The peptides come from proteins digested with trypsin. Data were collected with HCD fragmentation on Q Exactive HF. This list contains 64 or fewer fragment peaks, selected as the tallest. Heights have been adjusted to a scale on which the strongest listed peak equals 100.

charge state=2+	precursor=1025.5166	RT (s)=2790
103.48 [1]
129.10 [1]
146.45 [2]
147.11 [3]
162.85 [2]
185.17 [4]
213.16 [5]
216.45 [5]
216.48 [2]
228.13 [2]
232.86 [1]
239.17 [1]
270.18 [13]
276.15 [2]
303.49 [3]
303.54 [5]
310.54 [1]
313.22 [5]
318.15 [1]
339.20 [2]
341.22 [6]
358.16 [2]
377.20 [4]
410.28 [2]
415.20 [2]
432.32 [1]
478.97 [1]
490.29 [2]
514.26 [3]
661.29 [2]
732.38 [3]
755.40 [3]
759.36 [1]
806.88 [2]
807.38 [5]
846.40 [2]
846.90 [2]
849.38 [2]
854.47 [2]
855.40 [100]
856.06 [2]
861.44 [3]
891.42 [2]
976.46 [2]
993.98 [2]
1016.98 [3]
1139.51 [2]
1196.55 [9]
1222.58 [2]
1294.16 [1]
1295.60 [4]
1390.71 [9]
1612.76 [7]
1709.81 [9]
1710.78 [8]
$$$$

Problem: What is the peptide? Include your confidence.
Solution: LVGAPPGYVGYDEGGQLTEK
Confidence: 99%

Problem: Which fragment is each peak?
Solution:
- 147.11: y1 +K
- 276.15: y2 +E
- 377.20: y3 +T
- 490.29: y4 +L
- 732.38: y7 +GGQ
- 861.44: y8 +E
- 976.46: y9 +D
- 1139.51: y10 +Y
- 1196.55: y11 +G
- 1295.60: y12 +V
- 1612.76: y15 +PGY
- 806.88: y15^2
- 1709.81: y16 +P
- 855.40: y16^2
- 213.16: b2 +LV
- 270.18: b3 +G
- 341.22: b4 +A
- 755.40: b8
- 854.47: b9 +V
- 129.10: y1-H2O
- 846.40: y16-H2O^2
- 846.90: y16-NH3^2
- 185.17: a2
- 313.22: a4
- 1016.98: precursor-NH3^2
- 228.13: int VGA
- 318.15: int PGY
- 415.20: int PPGY
- 514.26: int PPGYV

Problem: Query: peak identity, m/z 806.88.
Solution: What appears at m/z 806.88 is y15^2, namely the last 15 residues (PGYVGYDEGGQLTEK), charge 2+.